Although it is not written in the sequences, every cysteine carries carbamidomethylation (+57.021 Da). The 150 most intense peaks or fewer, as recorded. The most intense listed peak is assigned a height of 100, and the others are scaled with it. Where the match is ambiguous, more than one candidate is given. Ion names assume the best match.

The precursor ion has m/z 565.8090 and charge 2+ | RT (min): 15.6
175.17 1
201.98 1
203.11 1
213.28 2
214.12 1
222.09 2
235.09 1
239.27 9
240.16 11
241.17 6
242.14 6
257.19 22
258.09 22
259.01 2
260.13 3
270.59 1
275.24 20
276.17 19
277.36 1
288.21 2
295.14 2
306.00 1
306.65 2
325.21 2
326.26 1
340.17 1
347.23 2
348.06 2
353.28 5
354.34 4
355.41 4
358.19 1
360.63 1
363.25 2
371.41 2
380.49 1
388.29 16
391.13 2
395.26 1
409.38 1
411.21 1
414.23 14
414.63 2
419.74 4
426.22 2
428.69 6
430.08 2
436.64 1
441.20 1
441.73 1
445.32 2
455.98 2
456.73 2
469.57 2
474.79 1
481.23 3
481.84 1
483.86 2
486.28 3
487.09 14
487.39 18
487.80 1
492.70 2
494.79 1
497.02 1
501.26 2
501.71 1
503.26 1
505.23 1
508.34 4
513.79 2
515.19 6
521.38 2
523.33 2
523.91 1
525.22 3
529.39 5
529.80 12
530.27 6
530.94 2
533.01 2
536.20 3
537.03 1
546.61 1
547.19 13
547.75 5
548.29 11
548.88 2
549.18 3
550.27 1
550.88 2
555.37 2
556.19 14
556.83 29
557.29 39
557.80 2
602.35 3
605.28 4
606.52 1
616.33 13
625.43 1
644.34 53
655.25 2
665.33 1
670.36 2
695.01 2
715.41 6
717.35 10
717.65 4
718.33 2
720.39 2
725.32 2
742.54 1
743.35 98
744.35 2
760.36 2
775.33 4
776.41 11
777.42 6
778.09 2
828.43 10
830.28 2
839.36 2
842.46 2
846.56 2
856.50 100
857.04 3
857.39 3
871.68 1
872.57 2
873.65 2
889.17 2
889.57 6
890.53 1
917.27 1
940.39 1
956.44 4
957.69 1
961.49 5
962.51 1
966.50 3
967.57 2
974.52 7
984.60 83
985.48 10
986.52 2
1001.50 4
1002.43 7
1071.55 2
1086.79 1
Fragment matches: [(275.24, "y2"), (388.29, "y3"), (487.39, "y4"), (616.33, "y5"), (717.35, "y6"), (846.56, "y7"), (974.52, "y8"), (414.23, "b3"), (644.34, "b5"), (743.35, "b6"), (856.50, "b7"), (984.60, "b8"), (828.43, "y7-H2O"), (725.32, "b6-H2O"), (966.50, "b8-H2O"), (715.41, "a6"), (257.19, "a2 or y2-H2O"), (557.29, "p-H2O++"), (744.35, "b6 isotope"), (985.48, "b8 isotope")]
Top candidate: RQETEVLQK
Estimated confidence: 99%
Chemical formula: C47H83N15O17
Explained intensity: 55%
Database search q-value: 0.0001
Protein: phosphoribosylaminoimidazole carboxylase (AB1Y20_005182, A0AB34J549)
Precursor neutral mass: 1129.603 Da

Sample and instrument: The sample originates from Prymnesium parvum. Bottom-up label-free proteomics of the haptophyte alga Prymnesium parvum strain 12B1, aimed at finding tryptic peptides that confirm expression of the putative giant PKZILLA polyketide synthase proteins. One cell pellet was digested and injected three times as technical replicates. Conditions of this sample: strain: 12B1; material: lyophilized cell pellet; extract: tryptic peptides (urea/SDS lysate). The digesting enzyme was trypsin. Data were collected with CID fragmentation on Orbitrap Fusion. The fragment scans are low resolution (about ±0.5 m/z).